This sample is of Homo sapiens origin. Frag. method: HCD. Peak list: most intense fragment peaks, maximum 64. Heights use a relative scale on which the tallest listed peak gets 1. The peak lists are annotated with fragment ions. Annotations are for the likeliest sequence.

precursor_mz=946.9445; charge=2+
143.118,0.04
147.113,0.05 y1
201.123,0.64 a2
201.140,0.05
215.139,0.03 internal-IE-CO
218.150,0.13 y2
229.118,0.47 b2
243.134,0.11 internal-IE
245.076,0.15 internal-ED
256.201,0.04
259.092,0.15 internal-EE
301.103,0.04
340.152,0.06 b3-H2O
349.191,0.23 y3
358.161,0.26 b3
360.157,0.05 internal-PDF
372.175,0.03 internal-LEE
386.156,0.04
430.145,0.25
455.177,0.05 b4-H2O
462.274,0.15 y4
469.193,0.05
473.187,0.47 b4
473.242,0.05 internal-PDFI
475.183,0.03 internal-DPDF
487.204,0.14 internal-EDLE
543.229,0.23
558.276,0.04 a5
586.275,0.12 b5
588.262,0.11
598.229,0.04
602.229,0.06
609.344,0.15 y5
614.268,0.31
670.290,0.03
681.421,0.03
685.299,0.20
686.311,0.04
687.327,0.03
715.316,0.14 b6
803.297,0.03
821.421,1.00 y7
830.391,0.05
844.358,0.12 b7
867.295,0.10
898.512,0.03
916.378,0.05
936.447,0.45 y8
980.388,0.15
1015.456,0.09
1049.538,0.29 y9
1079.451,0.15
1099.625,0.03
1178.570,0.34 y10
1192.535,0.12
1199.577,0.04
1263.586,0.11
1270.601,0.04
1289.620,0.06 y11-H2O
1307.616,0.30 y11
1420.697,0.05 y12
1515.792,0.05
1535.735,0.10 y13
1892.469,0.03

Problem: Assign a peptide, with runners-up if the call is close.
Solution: DIEDLEELDPDFIMAK [confident, 99%]